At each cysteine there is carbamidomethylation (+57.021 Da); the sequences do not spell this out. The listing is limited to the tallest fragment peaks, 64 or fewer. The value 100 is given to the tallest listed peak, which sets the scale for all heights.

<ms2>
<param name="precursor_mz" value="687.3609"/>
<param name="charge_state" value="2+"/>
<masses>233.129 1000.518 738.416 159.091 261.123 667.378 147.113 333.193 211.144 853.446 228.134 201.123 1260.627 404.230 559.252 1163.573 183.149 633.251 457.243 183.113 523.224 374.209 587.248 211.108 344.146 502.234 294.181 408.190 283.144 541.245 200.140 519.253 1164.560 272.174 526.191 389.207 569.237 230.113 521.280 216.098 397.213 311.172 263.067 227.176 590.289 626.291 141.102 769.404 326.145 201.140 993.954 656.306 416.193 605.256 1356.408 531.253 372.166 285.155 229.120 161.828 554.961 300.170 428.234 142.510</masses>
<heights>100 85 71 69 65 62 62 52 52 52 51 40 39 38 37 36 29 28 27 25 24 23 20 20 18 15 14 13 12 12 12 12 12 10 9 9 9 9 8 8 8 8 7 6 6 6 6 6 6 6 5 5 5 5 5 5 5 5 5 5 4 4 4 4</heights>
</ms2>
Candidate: IPYFN(deam)APIYFK 0.99
Modified residues: deamidation on N5; Elemental formula: C71H96N12O16; Monoisotopic mass: 1372.7067 Da; Share of listed intensity explained: 40%; From protein: Probable H/ACA ribonucleoprotein complex subunit 1-like protein (garr-1, Q9TYK1); Residues: 83-93; Order taken from the database: P7-I8
Ion assignments: y1 147.113, y2 294.181, y3 457.243, y5 667.378, y6 738.416, y7 853.446, y8 1000.518, y9 1163.573, y10 1260.627, b2 211.144, b3 374.209, b4 521.280, a2 183.149, int(PYF) 408.190

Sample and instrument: The specimen is from Caenorhabditis elegans. Sample details: material: whole worm lysate, RNA bait pulldown; time: gravid adult; medium: NGM plates with E. coli HB101. Proteolytic enzyme: trypsin. Spectrometer: Q Exactive. Charge deconvolution was applied to those fragments whose charge was readable.